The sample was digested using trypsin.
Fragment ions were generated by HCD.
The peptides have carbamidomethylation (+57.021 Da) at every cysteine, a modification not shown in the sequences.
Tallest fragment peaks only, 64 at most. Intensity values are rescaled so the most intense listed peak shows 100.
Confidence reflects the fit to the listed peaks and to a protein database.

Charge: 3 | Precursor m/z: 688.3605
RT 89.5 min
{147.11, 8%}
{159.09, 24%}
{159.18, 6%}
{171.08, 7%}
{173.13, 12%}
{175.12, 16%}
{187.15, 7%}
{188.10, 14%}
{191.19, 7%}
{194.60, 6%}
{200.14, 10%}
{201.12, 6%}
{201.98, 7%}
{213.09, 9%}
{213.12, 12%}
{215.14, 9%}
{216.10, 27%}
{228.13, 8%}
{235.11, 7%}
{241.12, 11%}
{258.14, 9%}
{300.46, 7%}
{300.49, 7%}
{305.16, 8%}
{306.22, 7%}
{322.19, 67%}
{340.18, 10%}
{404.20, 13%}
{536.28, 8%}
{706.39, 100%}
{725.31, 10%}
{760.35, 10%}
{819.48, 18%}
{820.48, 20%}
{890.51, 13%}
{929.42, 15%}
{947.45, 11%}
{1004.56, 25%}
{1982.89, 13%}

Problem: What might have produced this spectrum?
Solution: NTSLSQEWLNAIGLVDFR, probability 99%

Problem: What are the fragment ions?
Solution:
706.39: y6
322.19: y2
216.10: b2
1004.56: y9
159.09: W immonium
819.48: y7
175.12: y1
188.10: a2
890.51: y8
173.13: internal-SL-CO
760.35: b7
200.14: internal-LN-CO
228.13: internal-LN
305.16: y2-NH3
201.12: internal-SL

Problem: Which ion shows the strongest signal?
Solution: Ion: y6. m/z: 706.39. Corresponds to the last 6 residues (GLVDFR), charge 1+.

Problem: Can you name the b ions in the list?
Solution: b2 and b7.

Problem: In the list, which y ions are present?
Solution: y1, y2, y6, y7, y8 and y9.